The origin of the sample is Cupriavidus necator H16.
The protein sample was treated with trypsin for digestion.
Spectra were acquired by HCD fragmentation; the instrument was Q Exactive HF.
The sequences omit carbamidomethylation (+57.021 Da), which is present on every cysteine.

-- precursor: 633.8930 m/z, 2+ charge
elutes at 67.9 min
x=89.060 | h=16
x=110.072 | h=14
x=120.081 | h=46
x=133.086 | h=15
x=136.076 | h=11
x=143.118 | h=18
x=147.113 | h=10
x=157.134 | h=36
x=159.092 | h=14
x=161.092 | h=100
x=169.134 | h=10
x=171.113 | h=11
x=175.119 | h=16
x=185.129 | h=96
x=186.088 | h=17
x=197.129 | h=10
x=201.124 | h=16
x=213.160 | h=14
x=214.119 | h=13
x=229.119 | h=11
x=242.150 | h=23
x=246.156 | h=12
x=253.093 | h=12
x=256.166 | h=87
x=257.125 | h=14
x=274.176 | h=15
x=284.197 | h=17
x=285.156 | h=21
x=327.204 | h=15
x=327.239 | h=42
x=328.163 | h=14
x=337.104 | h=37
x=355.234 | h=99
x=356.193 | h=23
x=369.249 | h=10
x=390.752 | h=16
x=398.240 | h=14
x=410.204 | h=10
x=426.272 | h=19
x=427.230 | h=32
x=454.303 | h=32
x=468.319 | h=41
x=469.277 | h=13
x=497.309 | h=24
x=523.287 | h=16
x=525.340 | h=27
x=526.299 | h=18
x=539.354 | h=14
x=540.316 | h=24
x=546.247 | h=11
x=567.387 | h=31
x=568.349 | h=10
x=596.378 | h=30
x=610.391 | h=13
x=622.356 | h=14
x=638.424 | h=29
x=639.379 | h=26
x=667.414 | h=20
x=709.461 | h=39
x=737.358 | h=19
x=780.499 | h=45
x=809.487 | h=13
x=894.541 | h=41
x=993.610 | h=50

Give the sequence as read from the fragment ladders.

Precursor (2+) at m/z 633.8930: neutral mass 1265.771 Da.

b series from the N-terminal end, starting value H+ (1.007):
b2 185.129: +184.122 = maybe A + L/I; order not shown
b3 256.166: +71.037 = A
b4 355.234: +99.068 = V
b5 468.319: +113.085 = L/I
b6 567.387: +99.068 = V
b7 638.424: +71.037 = A
b8 709.461: +71.037 = A
b9 780.499: +71.038 = A
b10 894.541: +114.042 = N
b11 993.610: +99.069 = V
From the last b ion to the whole peptide (MH+, less water): 255.16 = maybe R + V; order not shown

The steps fix [gap 184.122]AVLVAAANV[gap 255.16], where a mass stands for residues that they leave open. Any L could be I.

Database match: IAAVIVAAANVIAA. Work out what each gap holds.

The gap of 184.122 is IA, calculated 184.121.
The gap of 255.16 is IAA, calculated 255.158.
Its calculated mass is 1265.771 Da, and the precursor gives 1265.771.

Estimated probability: 99%
Assignments:
- 143.118: int(AV-28)
- 157.134: a2
- 161.092: y2
- 171.113: int(AV)
- 185.129: b2
- 186.088: int(AN)
- 213.160: int(VI)
- 214.119: int(NV)
- 242.150: int(AAV)
- 256.166: b3
- 257.125: int(AAN)
- 274.176: y3
- 284.197: int(AVI)
- 285.156: int(ANV)
- 327.204: int(NVI)
- 327.239: a4
- 328.163: int(AAAN)
- 355.234: b4
- 356.193: int(AANV)
- 398.240: int(ANVI)
- 468.319: b5
- 567.387: b6
- 638.424: b7
- 709.461: b8
- 780.499: b9
- 894.541: b10
- 993.610: b11